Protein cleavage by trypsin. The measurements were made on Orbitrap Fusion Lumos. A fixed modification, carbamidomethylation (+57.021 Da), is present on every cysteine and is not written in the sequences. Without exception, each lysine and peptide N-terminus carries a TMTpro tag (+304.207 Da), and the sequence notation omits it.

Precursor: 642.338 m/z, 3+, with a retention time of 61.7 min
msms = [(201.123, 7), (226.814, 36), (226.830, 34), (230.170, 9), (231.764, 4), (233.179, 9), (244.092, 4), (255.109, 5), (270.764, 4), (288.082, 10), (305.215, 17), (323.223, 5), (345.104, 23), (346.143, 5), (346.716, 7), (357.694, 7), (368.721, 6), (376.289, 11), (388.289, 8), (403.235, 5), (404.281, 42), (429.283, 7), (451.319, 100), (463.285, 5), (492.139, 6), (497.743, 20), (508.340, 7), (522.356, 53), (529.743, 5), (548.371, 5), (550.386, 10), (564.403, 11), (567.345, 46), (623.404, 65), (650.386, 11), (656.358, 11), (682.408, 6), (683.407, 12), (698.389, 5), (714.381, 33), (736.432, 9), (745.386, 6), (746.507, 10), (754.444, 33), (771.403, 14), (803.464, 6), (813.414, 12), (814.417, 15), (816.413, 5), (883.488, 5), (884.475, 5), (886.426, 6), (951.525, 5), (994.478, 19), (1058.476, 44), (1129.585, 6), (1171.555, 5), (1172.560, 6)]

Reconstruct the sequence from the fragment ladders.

Precursor (3+) at m/z 642.338: neutral mass 1923.992 Da.

Beginning at water plus a proton (19.018), read the y ions from the C-terminus:
y1 451.319: +432.301 = K(+304.21)
y2 522.356: +71.037 = A
y3 623.404: +101.048 = T
y4 754.444: +131.040 = M
Step from the last y ion to MH+: 1170.56 = unidentified residues

Here is the b series, read from the N-terminus and starting from a proton (1.007):
b1 404.281: +403.274 = V with the terminal +304.21
b2 567.345: +163.064 = Y
b3 714.381: +147.036 = M(+15.99)
b4 771.403: +57.022 = G
b5 886.426: +115.023 = a mass that would fit D
b7 1058.476: +172.050 = a gap that may be D + G (this step gives no order)
b8 1171.555: +113.079 = L/I

Together the steps give VYM[+15.9949]G<115.023><172.050>LMTAK, with each open stretch written as its mass. L = Leu or Ile.

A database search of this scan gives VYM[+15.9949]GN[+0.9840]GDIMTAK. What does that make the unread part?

- N[+0.9840]: calculated 115.027, observed 115.023
- GD: calculated 172.048, observed 172.050
Calculated mass 1923.993 Da; observed 1923.992 Da.

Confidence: very high
Interpreted peaks: y1 (451.319), y3 (623.404), y2 (522.356), b2 (567.345), b7 (1058.476), b1 (404.281), b3 (714.381), y4 (754.444), internal-GN[+0.9840]GD (345.104), b7-CH4SO (994.478), whole tag (305.215), b4 (771.403), b3-CH4SO (650.386), a1 (376.289), internal-N[+0.9840]GD (288.082), y4-H2O (736.432), b5 (886.426), y4-H2O++ (368.721), b8 isotope (1172.560), b8 (1171.555)